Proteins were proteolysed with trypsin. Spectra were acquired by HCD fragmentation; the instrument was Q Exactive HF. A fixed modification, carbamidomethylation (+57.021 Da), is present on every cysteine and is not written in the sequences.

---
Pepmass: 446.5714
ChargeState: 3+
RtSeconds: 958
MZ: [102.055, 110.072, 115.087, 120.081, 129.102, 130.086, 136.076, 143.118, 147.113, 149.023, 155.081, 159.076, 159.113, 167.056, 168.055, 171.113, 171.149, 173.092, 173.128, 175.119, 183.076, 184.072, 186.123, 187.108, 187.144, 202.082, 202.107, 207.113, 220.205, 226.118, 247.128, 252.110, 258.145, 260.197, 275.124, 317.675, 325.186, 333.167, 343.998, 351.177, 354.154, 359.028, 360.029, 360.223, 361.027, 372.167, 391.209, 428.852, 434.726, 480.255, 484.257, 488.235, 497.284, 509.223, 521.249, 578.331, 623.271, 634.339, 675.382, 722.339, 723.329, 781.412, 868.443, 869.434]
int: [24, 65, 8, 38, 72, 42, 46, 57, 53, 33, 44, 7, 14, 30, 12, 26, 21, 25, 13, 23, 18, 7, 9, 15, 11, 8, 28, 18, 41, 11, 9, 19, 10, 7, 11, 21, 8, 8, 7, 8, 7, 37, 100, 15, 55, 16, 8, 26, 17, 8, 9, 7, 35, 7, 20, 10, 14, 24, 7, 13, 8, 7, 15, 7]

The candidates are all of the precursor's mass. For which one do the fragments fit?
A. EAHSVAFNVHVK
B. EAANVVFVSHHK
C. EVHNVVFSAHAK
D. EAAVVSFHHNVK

D fits best.

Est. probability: 99%
Peak assignments:
129.102	y1-H2O
110.072	imm H
147.113	y1
130.086	y1-NH3
120.081	imm F
497.284	y4
173.092	a2
102.055	a1
634.339	y5
317.675	y5(2+)
183.076	b2-H2O
434.726	y7(2+)
372.167	int(SFH)
868.443	y7
360.223	y3
484.257	y8(2+)
351.177	int(HNV)
480.255	y4-NH3
391.209	y6(2+)
354.154	int(SFH-H2O)
509.223	int(SFHH)
488.235	int(HHNV)
781.412	y6